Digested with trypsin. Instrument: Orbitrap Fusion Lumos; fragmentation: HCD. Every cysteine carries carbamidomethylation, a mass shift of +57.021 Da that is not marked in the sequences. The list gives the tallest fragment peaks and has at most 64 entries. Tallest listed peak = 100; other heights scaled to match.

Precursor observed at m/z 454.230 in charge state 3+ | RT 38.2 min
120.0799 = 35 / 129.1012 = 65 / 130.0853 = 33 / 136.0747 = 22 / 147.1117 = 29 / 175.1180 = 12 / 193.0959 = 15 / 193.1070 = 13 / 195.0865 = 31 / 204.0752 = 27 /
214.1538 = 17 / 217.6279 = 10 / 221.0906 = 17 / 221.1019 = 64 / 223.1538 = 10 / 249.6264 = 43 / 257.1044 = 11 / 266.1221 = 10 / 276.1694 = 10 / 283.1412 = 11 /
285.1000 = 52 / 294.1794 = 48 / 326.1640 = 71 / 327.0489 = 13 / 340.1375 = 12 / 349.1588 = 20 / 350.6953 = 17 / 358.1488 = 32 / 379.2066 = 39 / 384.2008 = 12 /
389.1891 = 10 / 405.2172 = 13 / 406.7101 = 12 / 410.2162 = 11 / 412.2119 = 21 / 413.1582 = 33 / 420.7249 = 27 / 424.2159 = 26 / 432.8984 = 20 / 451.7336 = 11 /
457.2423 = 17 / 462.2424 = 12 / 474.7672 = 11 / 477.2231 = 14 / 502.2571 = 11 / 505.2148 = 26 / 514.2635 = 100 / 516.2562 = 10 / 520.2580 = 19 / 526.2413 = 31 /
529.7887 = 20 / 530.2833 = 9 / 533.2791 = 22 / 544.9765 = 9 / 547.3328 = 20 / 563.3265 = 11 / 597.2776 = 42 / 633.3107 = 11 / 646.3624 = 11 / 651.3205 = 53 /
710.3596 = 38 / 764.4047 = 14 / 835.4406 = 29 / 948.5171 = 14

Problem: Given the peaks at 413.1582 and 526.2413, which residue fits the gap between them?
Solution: The observed gap, 113.0831, agrees with the residue mass of leucine or isoleucine (L/I), 113.0841.

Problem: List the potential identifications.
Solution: M(+15.99)HQIALHGYFK (0.99)

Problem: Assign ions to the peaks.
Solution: 120.08 -> immonium F; 129.10 -> y_1-H2O; 130.09 -> y_1-NH3; 136.07 -> immonium Y; 147.11 -> y_1; 193.10 -> internal GY-CO; 195.09 -> internal HG; 221.09 -> internal GY; 221.10 -> b_2-CH4SO; 257.10 -> a_2; 266.12 -> internal HQ; 276.17 -> y_2-H2O; 285.10 -> b_2; 294.18 -> y_2; 326.16 -> y_5^2+; 349.16 -> b_3-CH4SO; 358.15 -> internal HGY; 379.21 -> internal HQI; 405.22 -> y_10^3+; 413.16 -> b_3; 424.22 -> b_7^2+; 432.90 -> parent-CH4SO^3+; 457.24 -> y_3; 462.24 -> b_4-CH4SO; 474.77 -> y_8^2+; 505.21 -> internal HGYF; 514.26 -> y_4; 526.24 -> b_4; 530.28 -> y_9-NH3^2+; 533.28 -> b_5-CH4SO; 597.28 -> b_5; 646.36 -> b_6-CH4SO; 651.32 -> y_5; 710.36 -> b_6; 764.40 -> y_6; 835.44 -> y_7; 948.52 -> y_8